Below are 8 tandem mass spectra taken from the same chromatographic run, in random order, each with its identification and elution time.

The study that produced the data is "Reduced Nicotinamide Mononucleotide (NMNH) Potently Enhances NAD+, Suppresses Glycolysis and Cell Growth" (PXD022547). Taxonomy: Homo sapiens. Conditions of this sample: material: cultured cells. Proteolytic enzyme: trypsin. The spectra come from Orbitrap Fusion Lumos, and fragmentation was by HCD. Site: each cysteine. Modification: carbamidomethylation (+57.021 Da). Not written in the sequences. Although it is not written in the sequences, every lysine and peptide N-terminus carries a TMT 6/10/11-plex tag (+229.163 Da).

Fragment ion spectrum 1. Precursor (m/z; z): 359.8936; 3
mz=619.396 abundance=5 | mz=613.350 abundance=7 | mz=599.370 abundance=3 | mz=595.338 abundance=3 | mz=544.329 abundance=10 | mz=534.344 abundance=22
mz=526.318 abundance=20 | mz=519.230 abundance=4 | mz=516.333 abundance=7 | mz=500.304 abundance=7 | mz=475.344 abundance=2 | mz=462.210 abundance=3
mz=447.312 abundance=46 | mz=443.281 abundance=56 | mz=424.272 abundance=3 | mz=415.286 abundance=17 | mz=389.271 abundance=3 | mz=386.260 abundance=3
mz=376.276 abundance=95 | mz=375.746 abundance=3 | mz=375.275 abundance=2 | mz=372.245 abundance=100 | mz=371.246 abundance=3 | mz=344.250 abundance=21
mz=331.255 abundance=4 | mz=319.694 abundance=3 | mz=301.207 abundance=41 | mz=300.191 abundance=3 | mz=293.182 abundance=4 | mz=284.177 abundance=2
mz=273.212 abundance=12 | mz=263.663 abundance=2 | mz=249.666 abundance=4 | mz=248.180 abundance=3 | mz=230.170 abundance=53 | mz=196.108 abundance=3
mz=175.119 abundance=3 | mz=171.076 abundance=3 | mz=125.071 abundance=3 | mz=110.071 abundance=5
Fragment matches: 230.17 is whole tag, 273.21 is a1, 301.21 is b1, 344.25 is a2, 372.25 is b2, 376.28 is y1, 415.29 is a3, 443.28 is b3, 447.31 is y2, 516.33 is y3-H2O, 526.32 is b4-H2O, 534.34 is y3, 544.33 is b4, 613.35 is b5-H2O
Candidate peptides:
* AAATSAK	very strong, 99%
tR = 21.8 min

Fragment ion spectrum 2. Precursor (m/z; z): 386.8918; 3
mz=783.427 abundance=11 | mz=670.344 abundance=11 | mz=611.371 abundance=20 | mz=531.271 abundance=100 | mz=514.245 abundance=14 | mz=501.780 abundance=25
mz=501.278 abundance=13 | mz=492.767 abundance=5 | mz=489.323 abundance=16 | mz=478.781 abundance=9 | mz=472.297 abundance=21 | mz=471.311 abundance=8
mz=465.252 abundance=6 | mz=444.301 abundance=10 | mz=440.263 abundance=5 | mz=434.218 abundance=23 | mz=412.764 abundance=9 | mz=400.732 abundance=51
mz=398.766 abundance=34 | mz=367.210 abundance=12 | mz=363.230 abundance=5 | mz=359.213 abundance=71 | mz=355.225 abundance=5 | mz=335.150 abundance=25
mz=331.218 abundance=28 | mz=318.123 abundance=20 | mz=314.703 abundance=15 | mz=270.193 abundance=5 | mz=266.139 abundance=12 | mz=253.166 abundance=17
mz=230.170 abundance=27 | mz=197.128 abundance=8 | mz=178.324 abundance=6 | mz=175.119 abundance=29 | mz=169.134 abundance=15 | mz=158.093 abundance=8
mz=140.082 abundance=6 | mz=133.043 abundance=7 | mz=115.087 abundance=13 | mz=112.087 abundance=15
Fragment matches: 112.09 is Imm-R-NH3, 133.04 is Imm-C(cam), 158.09 is y1-NH3, 169.13 is int PV-CO, 175.12 is y1, 197.13 is int PV, 230.17 is whole tag, 266.14 is y4 2+, 270.19 is int IR, 314.70 is b3 2+, 318.12 is y2-NH3, 331.22 is a1, 335.15 is y2, 359.21 is b1, 363.23 is b4 2+, 400.73 is y6 2+, 412.76 is b5 2+, 434.22 is y3, 444.30 is a2, 472.30 is b2, 514.25 is y4-NH3, 531.27 is y4, 611.37 is b3-NH3, 670.34 is y5-NH3, 783.43 is y6-NH3
Candidate peptides:
* EIRPVCR	very strong, 99%
tR = 22.3 min

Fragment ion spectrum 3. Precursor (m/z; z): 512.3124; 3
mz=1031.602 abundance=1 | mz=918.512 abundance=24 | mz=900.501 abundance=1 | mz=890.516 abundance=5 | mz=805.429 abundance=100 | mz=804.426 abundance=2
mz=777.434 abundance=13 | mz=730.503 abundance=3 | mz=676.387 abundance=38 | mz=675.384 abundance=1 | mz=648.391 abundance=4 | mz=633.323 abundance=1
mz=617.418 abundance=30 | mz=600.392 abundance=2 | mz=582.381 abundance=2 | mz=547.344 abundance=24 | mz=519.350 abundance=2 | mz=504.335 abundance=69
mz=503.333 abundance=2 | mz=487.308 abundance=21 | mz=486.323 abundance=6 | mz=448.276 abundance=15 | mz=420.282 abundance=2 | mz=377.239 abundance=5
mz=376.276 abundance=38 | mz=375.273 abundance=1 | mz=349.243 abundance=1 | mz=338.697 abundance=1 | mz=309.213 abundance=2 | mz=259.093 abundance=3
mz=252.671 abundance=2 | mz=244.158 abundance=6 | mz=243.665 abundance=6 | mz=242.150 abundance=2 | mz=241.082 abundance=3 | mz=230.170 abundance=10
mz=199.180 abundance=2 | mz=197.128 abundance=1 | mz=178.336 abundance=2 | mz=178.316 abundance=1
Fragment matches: 230.17 is whole tag, 241.08 is int EE-H2O, 242.15 is int IQ, 244.16 is y2-NH3 2+, 252.67 is y2 2+, 259.09 is int EE, 309.21 is y3 2+, 349.24 is a1, 376.28 is y1, 377.24 is b1, 420.28 is a2, 448.28 is b2, 486.32 is y2-H2O, 487.31 is y2-NH3, 504.34 is y2, 519.35 is a3, 547.34 is b3, 600.39 is y3-NH3, 617.42 is y3, 648.39 is a4, 676.39 is b4, 730.50 is y4, 777.43 is a5, 805.43 is b5, 890.52 is a6, 900.50 is b6-H2O, 918.51 is b6, 1031.60 is b7
Candidate peptides:
* FAVEEIIQK	very strong, 99%
tR = 72.9 min

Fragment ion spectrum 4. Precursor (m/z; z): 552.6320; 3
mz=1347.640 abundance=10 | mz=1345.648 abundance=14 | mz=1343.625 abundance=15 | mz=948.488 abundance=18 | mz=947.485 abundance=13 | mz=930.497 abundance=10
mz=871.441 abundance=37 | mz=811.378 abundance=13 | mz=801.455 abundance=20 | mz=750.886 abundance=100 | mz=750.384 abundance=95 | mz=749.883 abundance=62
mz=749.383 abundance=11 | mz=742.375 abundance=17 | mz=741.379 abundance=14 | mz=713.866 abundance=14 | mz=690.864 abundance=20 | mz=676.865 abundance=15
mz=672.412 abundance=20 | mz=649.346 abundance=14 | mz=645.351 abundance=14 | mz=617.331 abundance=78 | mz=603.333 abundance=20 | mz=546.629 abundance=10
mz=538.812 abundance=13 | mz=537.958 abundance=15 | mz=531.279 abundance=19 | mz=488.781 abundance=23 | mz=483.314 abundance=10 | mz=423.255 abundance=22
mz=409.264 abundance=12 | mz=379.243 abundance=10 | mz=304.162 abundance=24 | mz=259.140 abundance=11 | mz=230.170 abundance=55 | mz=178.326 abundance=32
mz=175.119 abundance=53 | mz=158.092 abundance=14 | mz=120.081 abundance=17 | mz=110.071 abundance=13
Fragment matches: 120.08 is Imm-F, 158.09 is y1-NH3, 175.12 is y1, 230.17 is whole tag, 259.14 is y2-NH3, 423.26 is b3 2+, 488.78 is b4 2+, 546.63 is precursor-H2O 3+, 617.33 is b6 2+, 649.35 is y8 2+, 690.86 is b7 2+, 811.38 is y6
Candidate peptides:
* EKEMQEFTR	very strong, 99%
tR = 33.5 min

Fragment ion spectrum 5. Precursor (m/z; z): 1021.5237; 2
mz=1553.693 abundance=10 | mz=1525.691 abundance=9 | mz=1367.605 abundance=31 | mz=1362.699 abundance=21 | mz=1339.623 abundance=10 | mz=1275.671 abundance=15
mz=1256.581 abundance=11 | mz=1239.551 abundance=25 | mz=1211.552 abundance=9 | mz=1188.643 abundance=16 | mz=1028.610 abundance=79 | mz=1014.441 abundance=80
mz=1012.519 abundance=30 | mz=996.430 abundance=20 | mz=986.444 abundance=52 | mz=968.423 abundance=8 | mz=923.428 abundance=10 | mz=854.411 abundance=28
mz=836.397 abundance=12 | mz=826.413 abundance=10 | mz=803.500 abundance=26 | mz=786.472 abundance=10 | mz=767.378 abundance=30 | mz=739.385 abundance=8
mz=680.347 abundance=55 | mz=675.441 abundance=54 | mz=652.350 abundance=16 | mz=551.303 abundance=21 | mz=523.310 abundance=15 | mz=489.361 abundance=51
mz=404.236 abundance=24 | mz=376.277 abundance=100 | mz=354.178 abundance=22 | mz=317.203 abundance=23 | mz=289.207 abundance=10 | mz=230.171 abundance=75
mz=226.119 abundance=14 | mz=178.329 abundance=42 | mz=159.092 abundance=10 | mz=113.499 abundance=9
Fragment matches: 159.09 is Imm-W, 226.12 is int PQ, 230.17 is whole tag, 289.21 is a1, 317.20 is b1, 354.18 is int PQQ, 376.28 is y1, 404.24 is b2, 489.36 is y2, 523.31 is a3, 551.30 is b3, 652.35 is a4, 675.44 is y3, 680.35 is b4, 739.39 is a5, 767.38 is b5, 786.47 is y4-NH3, 803.50 is y4, 826.41 is a6, 836.40 is b6-H2O, 854.41 is b6, 986.44 is a7, 996.43 is b7-H2O, 1012.52 is precursor-H2O 2+, 1014.44 is b7, 1028.61 is y6, 1188.64 is y7, 1211.55 is a9, 1239.55 is b9, 1275.67 is y8, 1339.62 is a10, 1362.70 is y9, 1367.61 is b10, 1525.69 is a11, 1553.69 is b11
Candidate peptides:
* SSFESSCPQQWIK	very strong, 99%
tR = 61.2 min

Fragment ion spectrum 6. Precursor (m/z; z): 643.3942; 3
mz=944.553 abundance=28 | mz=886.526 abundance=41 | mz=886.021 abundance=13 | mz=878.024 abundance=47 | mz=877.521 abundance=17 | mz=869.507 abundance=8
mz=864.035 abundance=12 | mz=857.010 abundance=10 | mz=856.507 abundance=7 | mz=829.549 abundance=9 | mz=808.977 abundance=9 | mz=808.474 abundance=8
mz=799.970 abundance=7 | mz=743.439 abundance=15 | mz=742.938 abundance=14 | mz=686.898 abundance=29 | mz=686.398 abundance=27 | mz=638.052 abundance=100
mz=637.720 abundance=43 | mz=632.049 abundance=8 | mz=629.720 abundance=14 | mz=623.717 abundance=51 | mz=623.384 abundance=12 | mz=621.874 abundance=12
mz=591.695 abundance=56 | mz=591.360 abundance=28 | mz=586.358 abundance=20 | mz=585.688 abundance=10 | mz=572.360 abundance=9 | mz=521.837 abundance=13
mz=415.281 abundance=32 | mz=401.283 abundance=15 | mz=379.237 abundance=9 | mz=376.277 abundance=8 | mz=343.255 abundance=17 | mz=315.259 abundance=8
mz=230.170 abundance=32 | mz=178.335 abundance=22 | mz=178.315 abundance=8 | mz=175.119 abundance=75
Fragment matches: 175.12 is y1, 230.17 is whole tag, 379.24 is y6 2+, 415.28 is b3 2+, 521.84 is b5 2+, 586.36 is b6 2+, 621.87 is b7 2+, 637.72 is precursor-NH3 3+, 686.40 is b8 2+, 686.90 is b8 2+ isotope, 742.94 is b9 2+, 743.44 is b9 2+ isotope, 829.55 is b3
Candidate peptides:
* KLEVNEAELLRR	very strong, 99%
tR = 44.7 min

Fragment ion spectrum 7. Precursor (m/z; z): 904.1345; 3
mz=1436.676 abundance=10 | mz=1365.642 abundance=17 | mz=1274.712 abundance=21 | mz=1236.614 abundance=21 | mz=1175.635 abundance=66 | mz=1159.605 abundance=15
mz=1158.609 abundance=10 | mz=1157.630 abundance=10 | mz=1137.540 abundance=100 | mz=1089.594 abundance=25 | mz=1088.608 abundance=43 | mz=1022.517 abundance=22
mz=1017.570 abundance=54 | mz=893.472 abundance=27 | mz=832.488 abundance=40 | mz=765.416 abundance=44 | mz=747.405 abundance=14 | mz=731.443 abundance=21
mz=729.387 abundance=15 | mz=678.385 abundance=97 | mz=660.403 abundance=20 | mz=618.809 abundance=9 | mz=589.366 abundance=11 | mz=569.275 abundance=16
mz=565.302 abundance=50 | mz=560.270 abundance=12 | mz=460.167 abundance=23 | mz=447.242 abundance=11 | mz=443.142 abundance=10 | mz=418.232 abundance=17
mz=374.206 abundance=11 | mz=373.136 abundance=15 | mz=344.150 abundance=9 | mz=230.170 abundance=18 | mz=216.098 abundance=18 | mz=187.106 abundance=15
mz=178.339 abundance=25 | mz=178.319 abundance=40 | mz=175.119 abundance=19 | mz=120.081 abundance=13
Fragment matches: 120.08 is Imm-F, 175.12 is y1, 187.11 is int VS, 216.10 is int SQ, 230.17 is whole tag, 373.14 is int QED, 418.23 is b2, 460.17 is int SQED, 565.30 is b3, 589.37 is y5, 660.40 is y6, 678.39 is b4, 729.39 is y15-NH3 2+, 731.44 is y7, 747.41 is b5-H2O, 765.42 is b5, 832.49 is y8, 893.47 is b6, 1017.57 is y10, 1022.52 is b7, 1088.61 is y11, 1137.54 is b8, 1157.63 is y12-H2O, 1158.61 is y12-NH3, 1159.61 is y12-NH3 isotope, 1175.64 is y12, 1236.61 is b9, 1274.71 is y13, 1365.64 is b10, 1436.68 is b11
Candidate peptides:
* GMFLSQEDVEAVSANATAATTVLR	very strong, 99%
tR = 91.1 min

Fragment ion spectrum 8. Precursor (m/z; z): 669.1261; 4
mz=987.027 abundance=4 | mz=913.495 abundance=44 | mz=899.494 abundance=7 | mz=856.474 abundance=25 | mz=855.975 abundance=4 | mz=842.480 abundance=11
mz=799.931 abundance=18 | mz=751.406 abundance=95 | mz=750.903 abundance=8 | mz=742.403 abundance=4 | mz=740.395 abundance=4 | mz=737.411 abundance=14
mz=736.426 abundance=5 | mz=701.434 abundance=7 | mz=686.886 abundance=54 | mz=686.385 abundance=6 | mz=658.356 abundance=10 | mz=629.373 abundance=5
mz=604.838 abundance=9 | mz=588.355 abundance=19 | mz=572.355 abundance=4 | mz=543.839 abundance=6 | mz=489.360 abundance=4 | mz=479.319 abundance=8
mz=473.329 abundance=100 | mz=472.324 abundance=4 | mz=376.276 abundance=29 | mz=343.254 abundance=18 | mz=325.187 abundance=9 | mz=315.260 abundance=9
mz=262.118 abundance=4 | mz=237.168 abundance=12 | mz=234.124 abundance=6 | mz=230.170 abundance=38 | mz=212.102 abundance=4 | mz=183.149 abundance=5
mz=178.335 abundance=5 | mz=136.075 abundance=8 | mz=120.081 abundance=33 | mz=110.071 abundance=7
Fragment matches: 120.08 is Imm-F, 230.17 is whole tag, 234.12 is int NF-CO, 237.17 is y2 2+, 262.12 is int NF, 325.19 is int PLN, 376.28 is y1, 473.33 is y2, 479.32 is b4 2+, 543.84 is b5 2+, 572.36 is b6 2+, 588.36 is y3, 629.37 is b8 2+, 686.89 is b9 2+, 701.43 is y4, 742.40 is b10-H2O 2+, 751.41 is b10 2+, 799.93 is b11 2+, 856.47 is b12 2+, 913.50 is b13 2+, 987.03 is b14 2+
Candidate peptides:
* AWLKEGGGDEPLNFLDPK	very strong, 99%
tR = 82.3 min